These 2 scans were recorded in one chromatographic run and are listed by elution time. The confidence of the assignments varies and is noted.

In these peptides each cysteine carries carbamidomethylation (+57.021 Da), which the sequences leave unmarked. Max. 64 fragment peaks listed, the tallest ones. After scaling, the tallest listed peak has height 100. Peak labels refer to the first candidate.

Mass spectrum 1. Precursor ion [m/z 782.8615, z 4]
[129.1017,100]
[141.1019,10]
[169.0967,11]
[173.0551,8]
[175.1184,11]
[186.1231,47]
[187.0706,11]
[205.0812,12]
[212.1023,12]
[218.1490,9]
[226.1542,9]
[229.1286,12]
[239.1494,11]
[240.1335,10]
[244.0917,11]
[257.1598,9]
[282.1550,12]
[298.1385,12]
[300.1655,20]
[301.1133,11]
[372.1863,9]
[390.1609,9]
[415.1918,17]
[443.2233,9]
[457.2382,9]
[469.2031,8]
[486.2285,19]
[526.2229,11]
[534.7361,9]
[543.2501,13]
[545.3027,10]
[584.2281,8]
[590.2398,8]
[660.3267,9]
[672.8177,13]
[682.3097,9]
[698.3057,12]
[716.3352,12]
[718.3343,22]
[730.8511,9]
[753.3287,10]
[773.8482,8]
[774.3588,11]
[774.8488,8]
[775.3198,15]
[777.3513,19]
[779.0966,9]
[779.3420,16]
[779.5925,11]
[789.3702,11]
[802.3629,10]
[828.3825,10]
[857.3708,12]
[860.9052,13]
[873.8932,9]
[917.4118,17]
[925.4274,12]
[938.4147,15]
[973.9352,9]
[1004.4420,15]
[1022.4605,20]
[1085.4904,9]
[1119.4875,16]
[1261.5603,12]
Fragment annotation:
205.0812	y(2)+ +DA
390.1609	y(5)+ +GAG
590.2398	y(7)+ +AE
718.3343	y(8)+ +K
1261.5603	y(13)+
730.8511	y(15)++ +AK
873.8932	y(18)++ +NGD
938.4147	y(19)++ +E
973.9352	y(20)++ +A
1022.4605	y(21)++ +P
229.1286	b(2)+ +(+43.01)-GK
300.1655	b(3)+ +A
415.1918	b(4)+ +D
486.2285	b(5)+ +A
543.2501	b(6)+ +G
1085.4904	b(11)+
777.3513	b(16)++
187.0706	y(2)-H2O+
244.0917	y(3)-H2O+
828.3825	y(9)-H2O+
212.1023	b(2)-NH3+
282.1550	b(3)-H2O+
469.2031	b(5)-NH3+
526.2229	b(6)-NH3+
534.7361	b(11)-NH3++
925.4274	b(19)-H2O++
257.1598	int. AGK
298.1385	int. PAE
301.1133	int. EGN
372.1863	int. DAGK
457.2382	int. QKAE
584.2281	int. PAENGD
Assignment: (+43.01)-GKADAGKEGNNPAENGDAKTDQAQKAEGAGDA
How sure: 99%
Modified residues: carbamylation on the N-terminus
Mass error: +4.2 ppm
From protein: Non-histone chromosomal protein HMG-17 (HMGN2, P05204)
Order not fixed by the main ion series: G1-K2, K7-N11, N15-G16, A18-K19, T20-Q24, A26-E27, G28-G30, D31-A32

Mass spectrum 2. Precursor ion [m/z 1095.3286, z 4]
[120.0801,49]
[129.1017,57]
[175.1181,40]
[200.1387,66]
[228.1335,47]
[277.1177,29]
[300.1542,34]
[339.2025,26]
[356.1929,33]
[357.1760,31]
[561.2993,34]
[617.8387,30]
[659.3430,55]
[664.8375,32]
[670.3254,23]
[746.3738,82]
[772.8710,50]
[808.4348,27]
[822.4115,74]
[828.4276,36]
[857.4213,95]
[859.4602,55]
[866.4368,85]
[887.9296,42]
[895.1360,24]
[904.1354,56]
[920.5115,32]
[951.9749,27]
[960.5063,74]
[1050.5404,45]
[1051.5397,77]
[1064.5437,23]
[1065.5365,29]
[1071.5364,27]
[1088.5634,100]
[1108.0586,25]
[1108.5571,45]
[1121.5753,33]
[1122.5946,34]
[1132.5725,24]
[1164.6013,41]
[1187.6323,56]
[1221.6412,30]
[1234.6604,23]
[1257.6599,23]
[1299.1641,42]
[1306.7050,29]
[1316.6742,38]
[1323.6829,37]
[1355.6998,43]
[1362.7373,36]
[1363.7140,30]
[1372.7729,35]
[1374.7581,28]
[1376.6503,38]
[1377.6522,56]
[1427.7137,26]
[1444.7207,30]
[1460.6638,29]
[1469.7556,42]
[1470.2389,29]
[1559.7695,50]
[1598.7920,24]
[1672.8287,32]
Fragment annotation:
1132.5725	y(10)+
1050.5404	y(19)++
1108.0586	y(20)++ +N(+0.98)
1164.6013	y(21)++ +I
228.1335	b(2)+ +LN
920.5115	b(8)+
1121.5753	b(10)+ +SN
561.2993	b(10)++
1234.6604	b(11)+ +L
617.8387	b(11)++
1362.7373	b(13)+ +AG
129.1017	y(1)-H2O+
960.5063	b(18)-H2O++
1672.8287	b(31)-NH3++
200.1387	a(2)+
300.1542	int. VEA
356.1929	int. NLAG
120.0801	imm. F
1108.5571	y(20)++ isotope
Assignment: LNLIHSEISNLAGFEVEAIIN(+0.98)PTNADIDLKDDLGNTLEKK
How sure: 40%
Lower-ranked matches: LNLIHSEISNLAGFEVEAIINPTNADIDLKDDLGNTLEKK as its M+1 isotope (15%)

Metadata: The biological source of the sample is Homo sapiens. Conditions of this sample: clinical group: histologically normal; time: fetal; material: testis; extract: basic reversed-phase peptide fractionation; method: basic reversed-phase fractionation, LTQ Orbitrap Elite; fraction: 17. Fragmentation: HCD.